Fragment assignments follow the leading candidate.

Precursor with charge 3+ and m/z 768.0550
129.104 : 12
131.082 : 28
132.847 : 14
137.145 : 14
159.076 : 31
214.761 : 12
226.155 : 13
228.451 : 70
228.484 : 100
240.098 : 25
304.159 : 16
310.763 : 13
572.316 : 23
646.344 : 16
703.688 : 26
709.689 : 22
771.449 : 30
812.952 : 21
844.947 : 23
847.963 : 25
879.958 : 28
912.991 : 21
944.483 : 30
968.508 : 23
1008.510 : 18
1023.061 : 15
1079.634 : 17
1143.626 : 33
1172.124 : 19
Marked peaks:
- 771.449: y7+
- 1143.626: y10+
- 572.316: y10++
- 879.958: y17++
- 944.483: y18++
- 1008.510: y19++
- 159.076: b2+
- 1079.634: y10-CH4SO+
- 847.963: y17-CH4SO++
- 131.082: a2+
Potential peptides:
  SAQQEASADVATPKM(+15.99)PGQSVRK (90%)
Mods: oxidation on M15
Formula: C94H160N30O35S
Precursor error: +2.1 ppm
Backbone bonds with an ion: 6 of 21
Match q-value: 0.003
Species: Homo sapiens

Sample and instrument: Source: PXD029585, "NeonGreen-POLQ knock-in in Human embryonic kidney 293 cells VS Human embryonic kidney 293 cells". The sample material stems from Homo sapiens. The digest was prepared with trypsin. The spectra come from Orbitrap Exploris 480, and fragmentation was by HCD.